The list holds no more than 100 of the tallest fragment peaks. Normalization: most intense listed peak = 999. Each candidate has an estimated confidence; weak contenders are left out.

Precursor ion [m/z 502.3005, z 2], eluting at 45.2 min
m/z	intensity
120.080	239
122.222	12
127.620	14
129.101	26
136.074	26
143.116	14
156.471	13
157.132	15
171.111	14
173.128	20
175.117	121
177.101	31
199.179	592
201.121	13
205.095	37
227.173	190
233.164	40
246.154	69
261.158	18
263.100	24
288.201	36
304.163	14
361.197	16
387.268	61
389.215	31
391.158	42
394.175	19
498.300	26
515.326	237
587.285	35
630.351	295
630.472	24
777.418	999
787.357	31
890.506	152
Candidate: LLFDQVLR
Est. probability: 0.99
Mods: none | Elemental formula: C47H78N12O12 | Calculated mass: 1002.5862 Da | Matched intensity: 87% | Bonds covered: 7 of 7 | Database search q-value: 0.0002 | Observed mass: 1002.586 Da | Residues the ladder does not order: none
Fragment ions: 120.080 is Imm-F, 175.117 is y1, 199.179 is a2, 227.173 is b2, 233.164 is int. LF-CO, 261.158 is int. LF, 263.100 is int. FD, 288.201 is y2, 387.268 is y3, 389.215 is y6^2+, 391.158 is int. FDQ, 498.300 is y4-NH3, 515.326 is y4, 630.351 is y5, 777.418 is y6, 890.506 is y7

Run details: Proteolytic enzyme: trypsin. Peptides were fragmented with HCD and the spectra were recorded on Orbitrap Exploris 480.